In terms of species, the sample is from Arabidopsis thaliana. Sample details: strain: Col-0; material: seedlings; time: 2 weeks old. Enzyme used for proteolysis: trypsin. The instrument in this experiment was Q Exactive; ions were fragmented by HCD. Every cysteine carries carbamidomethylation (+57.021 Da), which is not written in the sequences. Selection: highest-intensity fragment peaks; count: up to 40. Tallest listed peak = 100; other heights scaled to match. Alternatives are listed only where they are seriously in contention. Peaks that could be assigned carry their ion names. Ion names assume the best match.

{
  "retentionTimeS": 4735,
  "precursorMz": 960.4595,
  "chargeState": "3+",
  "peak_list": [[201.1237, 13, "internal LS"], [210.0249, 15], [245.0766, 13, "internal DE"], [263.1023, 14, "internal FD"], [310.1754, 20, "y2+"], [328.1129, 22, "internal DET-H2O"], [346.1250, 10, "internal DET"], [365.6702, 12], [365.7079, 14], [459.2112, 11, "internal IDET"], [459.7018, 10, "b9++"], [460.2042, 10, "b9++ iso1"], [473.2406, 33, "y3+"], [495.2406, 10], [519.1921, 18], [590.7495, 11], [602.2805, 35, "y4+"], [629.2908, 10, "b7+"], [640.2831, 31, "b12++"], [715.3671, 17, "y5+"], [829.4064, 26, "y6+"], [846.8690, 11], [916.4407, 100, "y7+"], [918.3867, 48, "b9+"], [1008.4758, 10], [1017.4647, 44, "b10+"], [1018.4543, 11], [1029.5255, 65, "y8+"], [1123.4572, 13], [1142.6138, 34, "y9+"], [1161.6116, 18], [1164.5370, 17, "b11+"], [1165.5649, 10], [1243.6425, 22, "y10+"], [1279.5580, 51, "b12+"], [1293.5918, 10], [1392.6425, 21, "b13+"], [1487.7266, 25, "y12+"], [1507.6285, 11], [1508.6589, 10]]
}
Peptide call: VGGDGKDAW(+31.99)VFDIDETLLSNIEYYK
Chance of being right: 85%
Other possibilities: something else (confidence 15%)
PTMs: dioxidation on W9
Share of listed intensity explained: 79%
Order not shown by the fragments: V1-D7, A8-W9, D14-E15, Y24-K25